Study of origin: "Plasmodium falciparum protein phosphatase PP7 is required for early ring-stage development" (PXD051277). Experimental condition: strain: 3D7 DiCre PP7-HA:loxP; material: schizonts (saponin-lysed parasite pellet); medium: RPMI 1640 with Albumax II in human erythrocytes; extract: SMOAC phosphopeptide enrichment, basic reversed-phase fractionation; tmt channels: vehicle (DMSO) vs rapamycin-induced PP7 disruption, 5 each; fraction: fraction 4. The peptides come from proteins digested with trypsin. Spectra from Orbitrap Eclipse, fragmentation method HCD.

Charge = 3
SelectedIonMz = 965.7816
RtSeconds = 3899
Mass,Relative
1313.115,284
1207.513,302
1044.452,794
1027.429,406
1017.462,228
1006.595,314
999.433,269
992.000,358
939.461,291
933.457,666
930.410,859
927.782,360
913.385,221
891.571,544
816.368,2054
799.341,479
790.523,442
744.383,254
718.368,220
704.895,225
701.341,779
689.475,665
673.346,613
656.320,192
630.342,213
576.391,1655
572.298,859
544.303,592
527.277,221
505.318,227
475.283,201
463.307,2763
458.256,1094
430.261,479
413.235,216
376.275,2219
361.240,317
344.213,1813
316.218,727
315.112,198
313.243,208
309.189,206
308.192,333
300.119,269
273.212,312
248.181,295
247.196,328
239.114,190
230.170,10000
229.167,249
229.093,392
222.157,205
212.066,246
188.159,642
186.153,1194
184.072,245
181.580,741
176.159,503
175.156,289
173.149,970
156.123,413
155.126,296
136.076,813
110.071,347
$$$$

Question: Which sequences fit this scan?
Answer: [TMT6plex]-NNNEDNNYNS[Phospho]MNRDTTIISK[TMT6plex] (0.90); or [TMT6plex]-NNNEDNNY[Phospho]NSMNRDTTIISK[TMT6plex] (0.10)
Localization is not certain.

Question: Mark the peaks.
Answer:
  376.275 y1
  463.307 y2
  576.391 y3
  689.475 y4
  790.523 y5
  891.571 y6
  1006.595 y7
  344.213 b1
  458.256 b2
  572.298 b3
  701.341 b4
  816.368 b5
  930.410 b6
  1044.452 b7
  1207.513 b8
  799.341 b5-NH3
  913.385 b6-NH3
  1027.429 b7-NH3
  316.218 a1
  430.261 a2
  544.303 a3
  673.346 a4
  229.093 int NN
  136.076 imm(Y)
  230.170 cleaved tag

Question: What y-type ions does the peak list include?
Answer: y1, y2, y3, y4, y5, y6 and y7.

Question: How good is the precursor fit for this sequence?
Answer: Theoretical m/z 965.7830; mass error -1.4 ppm.